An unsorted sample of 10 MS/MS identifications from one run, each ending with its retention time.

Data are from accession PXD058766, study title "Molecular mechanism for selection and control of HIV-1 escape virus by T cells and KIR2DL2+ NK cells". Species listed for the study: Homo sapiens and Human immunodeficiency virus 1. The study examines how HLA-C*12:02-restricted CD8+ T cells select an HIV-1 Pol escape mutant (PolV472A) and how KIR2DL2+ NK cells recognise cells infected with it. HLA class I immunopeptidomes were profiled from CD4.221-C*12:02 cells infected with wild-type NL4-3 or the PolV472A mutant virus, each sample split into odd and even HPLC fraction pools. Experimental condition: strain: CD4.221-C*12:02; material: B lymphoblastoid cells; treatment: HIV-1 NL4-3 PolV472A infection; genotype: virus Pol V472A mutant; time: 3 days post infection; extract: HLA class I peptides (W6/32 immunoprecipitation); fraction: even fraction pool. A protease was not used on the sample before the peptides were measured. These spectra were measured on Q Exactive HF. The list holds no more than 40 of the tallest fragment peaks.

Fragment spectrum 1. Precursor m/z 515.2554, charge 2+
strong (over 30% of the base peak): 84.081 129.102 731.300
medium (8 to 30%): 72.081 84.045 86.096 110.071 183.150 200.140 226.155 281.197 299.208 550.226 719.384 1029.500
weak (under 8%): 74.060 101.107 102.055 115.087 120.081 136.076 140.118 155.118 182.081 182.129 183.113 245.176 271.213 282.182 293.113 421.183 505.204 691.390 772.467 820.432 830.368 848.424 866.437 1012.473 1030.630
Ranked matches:
* KAVPEGHEY - 0.99
Peak labels: y1+ at 182.08, y4+ at 505.20, y6+ at 731.30, y7+ at 830.37, b2+ at 200.14, b3+ at 299.21, b7+ at 719.38, b8+ at 848.42, y2-H2O+ at 293.11, b2-H2O+ at 182.13, b2-NH3+ at 183.11, b3-H2O+ at 281.20, b3-NH3+ at 282.18, a1+ at 101.11, a3+ at 271.21, a7+ at 691.39, a8+ at 820.43, precursor+ at 1029.50, int(PEGH) at 421.18, int(PEGHE) at 550.23, immonium V at 72.08, immonium E-H2O at 84.05, immonium K-NH3 at 84.08, immonium E at 102.06, immonium H at 110.07, immonium Y at 136.08
RT (min): 28.1

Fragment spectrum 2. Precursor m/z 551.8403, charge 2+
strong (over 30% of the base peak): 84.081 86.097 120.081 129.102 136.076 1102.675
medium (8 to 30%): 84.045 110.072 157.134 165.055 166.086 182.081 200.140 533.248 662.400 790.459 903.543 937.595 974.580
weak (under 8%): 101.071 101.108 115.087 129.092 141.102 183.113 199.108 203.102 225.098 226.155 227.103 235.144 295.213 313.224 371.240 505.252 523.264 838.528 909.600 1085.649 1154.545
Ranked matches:
* KAIQGLRAVF - 0.99
Peak labels: y1+ at 166.09, y6+ at 662.40, y7+ at 790.46, y8+ at 903.54, y9+ at 974.58, b2+ at 200.14, b3+ at 313.22, b8+ at 838.53, b9+ at 937.60, b2-NH3+ at 183.11, b3-H2O+ at 295.21, a1+ at 101.11, a9+ at 909.60, precursor+ at 1102.68, immonium Q-NH3 at 84.05, immonium K-NH3 at 84.08, immonium L/I at 86.10, immonium Q at 101.07, immonium F at 120.08
RT (min): 49.2

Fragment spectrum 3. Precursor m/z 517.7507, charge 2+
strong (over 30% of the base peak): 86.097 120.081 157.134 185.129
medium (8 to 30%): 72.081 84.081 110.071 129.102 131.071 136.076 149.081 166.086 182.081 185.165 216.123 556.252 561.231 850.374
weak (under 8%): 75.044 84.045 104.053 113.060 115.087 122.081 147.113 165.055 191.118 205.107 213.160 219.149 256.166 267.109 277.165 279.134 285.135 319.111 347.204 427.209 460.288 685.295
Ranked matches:
* LAAAFHEEF - 0.95
Peak labels: y1+ at 166.09, y4+ at 561.23, y7+ at 850.37, b2+ at 185.13, b3+ at 256.17, a2+ at 157.13, int(HE) at 267.11, int(FH) at 285.14, int(AAFH) at 427.21, immonium E-H2O at 84.05, immonium L/I at 86.10, immonium H at 110.07, immonium F at 120.08
RT (min): 55.5

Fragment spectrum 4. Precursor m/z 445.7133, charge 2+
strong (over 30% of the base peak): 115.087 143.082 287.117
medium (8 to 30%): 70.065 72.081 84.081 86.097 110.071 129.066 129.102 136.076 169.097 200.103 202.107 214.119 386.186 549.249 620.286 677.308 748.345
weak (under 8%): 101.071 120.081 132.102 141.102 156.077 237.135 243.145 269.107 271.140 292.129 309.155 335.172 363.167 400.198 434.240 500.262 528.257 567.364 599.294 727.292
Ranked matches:
* AAAGAYVHM - 0.99
Peak labels: y2+ at 287.12, y3+ at 386.19, y4+ at 549.25, y5+ at 620.29, y6+ at 677.31, y7+ at 748.35, b2+ at 143.08, b3+ at 214.12, b4+ at 271.14, y2-H2O+ at 269.11, a2+ at 115.09, a4+ at 243.15, int(AG-CO) at 101.07, int(AG) at 129.07, int(AAG) at 200.10, int(VH) at 237.14, int(GAY) at 292.13, int(AGAY) at 363.17, int(YVH) at 400.20, immonium V at 72.08, immonium H at 110.07, immonium Y at 136.08
RT (min): 43.7

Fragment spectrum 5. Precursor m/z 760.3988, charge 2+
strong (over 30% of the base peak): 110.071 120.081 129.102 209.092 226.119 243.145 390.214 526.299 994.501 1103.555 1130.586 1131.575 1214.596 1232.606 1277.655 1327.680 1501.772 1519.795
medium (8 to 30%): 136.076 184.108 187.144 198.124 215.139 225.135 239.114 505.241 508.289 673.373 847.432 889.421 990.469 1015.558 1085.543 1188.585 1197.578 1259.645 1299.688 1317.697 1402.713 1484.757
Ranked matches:
* NKFDTQLFHTIGV - 0.99
Peak labels: y5+ at 526.30, y6+ at 673.37, y9+ at 1015.56, y10+ at 1130.59, y11+ at 1277.66, b2+ at 243.15, b3+ at 390.21, b4+ at 505.24, b7+ at 847.43, b8+ at 994.50, b10+ at 1232.61, b12+ at 1402.71, y11-H2O+ at 1259.65, b2-H2O+ at 225.14, b2-NH3+ at 226.12, b10-H2O+ at 1214.60, b11-H2O+ at 1327.68, precursor+ at 1519.80, int(TI-CO) at 187.14, int(TI) at 215.14, int(HT) at 239.11, immonium H at 110.07, immonium F at 120.08
RT (min): 64.3

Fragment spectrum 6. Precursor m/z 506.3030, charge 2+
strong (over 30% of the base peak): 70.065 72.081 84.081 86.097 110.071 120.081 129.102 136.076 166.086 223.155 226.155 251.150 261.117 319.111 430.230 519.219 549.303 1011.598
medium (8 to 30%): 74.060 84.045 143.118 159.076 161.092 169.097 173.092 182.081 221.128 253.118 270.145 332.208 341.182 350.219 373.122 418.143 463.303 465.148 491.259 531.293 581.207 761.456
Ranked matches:
* HIVIPKGTF - 0.99
Peak labels: y1+ at 166.09, y5+ at 549.30, y7+ at 761.46, b2+ at 251.15, b3+ at 350.22, b4+ at 463.30, y5-H2O+ at 531.29, b3-H2O+ at 332.21, a2+ at 223.16, precursor+ at 1011.60, int(GT) at 159.08, int(PK) at 226.16, immonium P at 70.07, immonium V at 72.08, immonium T at 74.06, immonium K-NH3 at 84.08, immonium L/I at 86.10, immonium H at 110.07, immonium F at 120.08
RT (min): 47.7

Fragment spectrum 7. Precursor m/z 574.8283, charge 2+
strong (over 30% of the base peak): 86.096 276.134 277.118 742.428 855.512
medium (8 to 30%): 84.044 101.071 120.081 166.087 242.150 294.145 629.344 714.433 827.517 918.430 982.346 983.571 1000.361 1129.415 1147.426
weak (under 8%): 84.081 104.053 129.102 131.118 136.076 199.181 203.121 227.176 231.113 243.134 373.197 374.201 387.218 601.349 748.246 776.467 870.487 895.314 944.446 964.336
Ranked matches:
* MVRELLIQF - 0.99
Peak labels: y1+ at 166.09, y2+ at 294.15, b3+ at 387.22, b5+ at 629.34, b6+ at 742.43, b7+ at 855.51, b8+ at 983.57, y2-H2O+ at 276.13, y2-NH3+ at 277.12, a2+ at 203.12, a5+ at 601.35, a6+ at 714.43, a7+ at 827.52, int(LL-CO) at 199.18, int(LL) at 227.18, int(IQ) at 242.15, int(EL) at 243.13, immonium E-H2O at 84.04, immonium L/I at 86.10, immonium Q at 101.07, immonium M at 104.05, immonium F at 120.08
RT (min): 72.4

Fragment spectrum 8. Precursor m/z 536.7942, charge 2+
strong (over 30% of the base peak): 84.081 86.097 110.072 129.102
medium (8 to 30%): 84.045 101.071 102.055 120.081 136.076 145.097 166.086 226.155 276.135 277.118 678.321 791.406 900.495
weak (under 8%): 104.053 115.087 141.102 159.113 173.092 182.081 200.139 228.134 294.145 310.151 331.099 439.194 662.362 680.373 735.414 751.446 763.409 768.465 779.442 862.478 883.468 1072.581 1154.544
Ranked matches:
* TAHEKIVQF - 0.99
Peak labels: y1+ at 166.09, y2+ at 294.15, y7+ at 900.50, b2+ at 173.09, b3+ at 310.15, b4+ at 439.19, b6+ at 680.37, b7+ at 779.44, y2-H2O+ at 276.14, y2-NH3+ at 277.12, y7-NH3+ at 883.47, b6-H2O+ at 662.36, a2+ at 145.10, a7+ at 751.45, precursor+ at 1072.58, immonium E-H2O at 84.05, immonium K-NH3 at 84.08, immonium L/I at 86.10, immonium Q at 101.07, immonium E at 102.06, immonium H at 110.07, immonium F at 120.08
RT (min): 40.0

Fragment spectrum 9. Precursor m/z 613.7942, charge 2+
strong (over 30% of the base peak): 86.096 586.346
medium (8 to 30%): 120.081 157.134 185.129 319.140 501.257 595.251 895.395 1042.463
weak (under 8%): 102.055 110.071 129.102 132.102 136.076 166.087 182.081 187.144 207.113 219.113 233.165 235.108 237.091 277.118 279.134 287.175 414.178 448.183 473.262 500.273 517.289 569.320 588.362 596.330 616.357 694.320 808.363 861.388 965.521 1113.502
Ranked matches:
* IAFSNVFEHY - 0.99
Peak labels: y1+ at 182.08, y2+ at 319.14, y3+ at 448.18, y4+ at 595.25, y5+ at 694.32, y6+ at 808.36, y7+ at 895.40, y8+ at 1042.46, y9+ at 1113.50, b2+ at 185.13, a2+ at 157.13, int(FS-CO) at 207.11, int(AF) at 219.11, int(FS) at 235.11, int(FE) at 277.12, int(FEH) at 414.18, immonium L/I at 86.10, immonium E at 102.06, immonium H at 110.07, immonium F at 120.08, immonium Y at 136.08
RT (min): 68.5

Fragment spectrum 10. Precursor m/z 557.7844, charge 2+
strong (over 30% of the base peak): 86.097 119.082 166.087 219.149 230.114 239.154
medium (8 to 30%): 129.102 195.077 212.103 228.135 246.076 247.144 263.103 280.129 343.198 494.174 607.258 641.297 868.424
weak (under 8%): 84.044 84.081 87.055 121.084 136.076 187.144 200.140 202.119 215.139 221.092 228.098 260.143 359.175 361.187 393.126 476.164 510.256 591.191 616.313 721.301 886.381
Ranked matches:
* FVNLMKESF - 0.99
Peak labels: y1+ at 166.09, y4+ at 510.26, y5+ at 641.30, y7+ at 868.42, b2+ at 247.14, b3+ at 361.19, a2+ at 219.15, int(NLM) at 359.18, immonium E-H2O at 84.04, immonium K-NH3 at 84.08, immonium L/I at 86.10, immonium N at 87.06
RT (min): 64.7